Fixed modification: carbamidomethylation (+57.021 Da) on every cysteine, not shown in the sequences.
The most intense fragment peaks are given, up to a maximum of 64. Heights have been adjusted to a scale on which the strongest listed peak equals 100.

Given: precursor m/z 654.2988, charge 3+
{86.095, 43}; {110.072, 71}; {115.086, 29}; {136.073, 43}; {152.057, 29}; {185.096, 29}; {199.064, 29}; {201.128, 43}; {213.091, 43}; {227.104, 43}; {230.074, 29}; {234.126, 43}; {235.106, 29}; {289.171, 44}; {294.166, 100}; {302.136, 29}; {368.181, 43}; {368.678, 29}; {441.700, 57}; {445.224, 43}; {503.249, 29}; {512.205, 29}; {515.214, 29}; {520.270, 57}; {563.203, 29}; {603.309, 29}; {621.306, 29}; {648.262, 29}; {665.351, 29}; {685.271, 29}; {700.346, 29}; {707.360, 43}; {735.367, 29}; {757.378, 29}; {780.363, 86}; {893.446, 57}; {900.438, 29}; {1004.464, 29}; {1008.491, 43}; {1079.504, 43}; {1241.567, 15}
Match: HRPETNM(+15.99)ADLDNFDAAK, probability 99%
Precursor error: +0.0 ppm | Bond coverage: 9 of 16 | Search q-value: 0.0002 | Precursor neutral mass: 1959.875 Da | Order not shown by the fragments: H1-R2, P3-E4, N12-K17
Annotated peaks: 294.166 is b2; 780.363 is y7; 110.072 is immonium H; 441.700 is b7++; 520.270 is b4; 893.446 is y8; 86.095 is immonium L/I; 201.128 is y2-NH3; 227.104 is int PE; 368.181 is b6++; 707.360 is a6; 1008.491 is y9; 1079.504 is y10; 735.367 is b6; 368.678 is b6++ isotope; 503.249 is b4-NH3; 603.309 is b5-H2O; 621.306 is b5; 665.351 is y6; 1004.464 is b9-CH4SO

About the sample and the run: Cleaved with trypsin.